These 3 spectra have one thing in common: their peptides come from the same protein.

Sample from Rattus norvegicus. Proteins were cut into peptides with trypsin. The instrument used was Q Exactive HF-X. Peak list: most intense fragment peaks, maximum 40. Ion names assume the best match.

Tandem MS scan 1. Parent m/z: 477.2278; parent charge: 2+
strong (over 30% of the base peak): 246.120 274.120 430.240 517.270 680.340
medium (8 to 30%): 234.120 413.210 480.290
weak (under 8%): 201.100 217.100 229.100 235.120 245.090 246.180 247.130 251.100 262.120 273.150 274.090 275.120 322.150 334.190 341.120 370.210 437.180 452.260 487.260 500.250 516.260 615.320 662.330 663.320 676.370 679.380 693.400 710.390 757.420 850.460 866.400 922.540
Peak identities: a2 at 246.120, internal YS at 251.100, b2 at 274.120, y4-NH3 at 413.210, y4 at 430.240, b3 at 437.180, y5-NH3 at 500.250, y5 at 517.270, y6-H2O at 662.330, y6-NH3 at 663.320, y6 at 680.340, y7 at 866.400
Peptide call: SWYSPGTR, probability 0.98

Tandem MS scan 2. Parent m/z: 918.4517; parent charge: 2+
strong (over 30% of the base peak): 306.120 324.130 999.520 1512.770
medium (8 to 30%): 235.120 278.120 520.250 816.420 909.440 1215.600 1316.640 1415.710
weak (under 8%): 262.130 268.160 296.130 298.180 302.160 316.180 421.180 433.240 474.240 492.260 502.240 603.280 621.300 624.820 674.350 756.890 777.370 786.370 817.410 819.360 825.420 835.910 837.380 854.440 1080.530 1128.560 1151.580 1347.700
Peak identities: internal HP at 235.120, a3 at 296.130, b3-H2O at 306.120, b3 at 324.130, b4 at 421.180, y4 at 433.240, b5-H2O at 502.240, b5 at 520.250, b6-H2O at 603.280, b6 at 621.300, y14²⁺ at 756.890, b15-H2O²⁺ at 777.370, b15²⁺ at 786.370, y15-H2O²⁺ at 816.420, b8-H2O at 819.360, y15²⁺ at 825.420, b16²⁺ at 835.910, b8 at 837.380, precursor-H2O²⁺ at 909.440, y9 at 999.520, y10 at 1128.560, y11 at 1215.600, y12 at 1316.640, y13 at 1415.710, y14 at 1512.770
Peptide call: EGHPVTSEPSRPEPAVF, probability 0.99

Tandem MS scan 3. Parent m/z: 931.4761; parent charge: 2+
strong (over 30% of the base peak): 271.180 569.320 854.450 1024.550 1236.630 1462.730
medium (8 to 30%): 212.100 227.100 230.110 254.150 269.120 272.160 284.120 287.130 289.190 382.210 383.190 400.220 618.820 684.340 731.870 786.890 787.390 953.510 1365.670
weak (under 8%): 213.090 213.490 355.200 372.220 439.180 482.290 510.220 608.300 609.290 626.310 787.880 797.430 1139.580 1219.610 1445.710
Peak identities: b3-H2O at 254.150, y2-NH3 at 271.180, b3 at 272.160, b4-H2O at 382.210, b4-NH3 at 383.190, b4 at 400.220, internal PEPD at 439.180, y4 at 482.290, internal PEPDA at 510.220, y5 at 569.320, b6-H2O at 608.300, b6-NH3 at 609.290, y12²⁺ at 618.820, b6 at 626.310, y6 at 684.340, y14²⁺ at 731.870, y15-H2O²⁺ at 786.890, y15-NH3²⁺ at 787.390, b16²⁺ at 787.880, y7 at 797.430, y8 at 854.450, y9 at 953.510, y10 at 1024.550, y11 at 1139.580, y12-NH3 at 1219.610, y12 at 1236.630, y13 at 1365.670, y14-NH3 at 1445.710, y14 at 1462.730
Peptide call: LGTQPEPDAVGLDSGHIR, probability 0.99

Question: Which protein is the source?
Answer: Thiosulfate sulfurtransferase (Tst, P24329).

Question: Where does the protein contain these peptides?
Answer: SWYSPGTR (35-42), EGHPVTSEPSRPEPAVF (137-153), LGTQPEPDAVGLDSGHIR (189-206).

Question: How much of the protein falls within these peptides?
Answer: Together they cover 43 out of 297 residues (14%).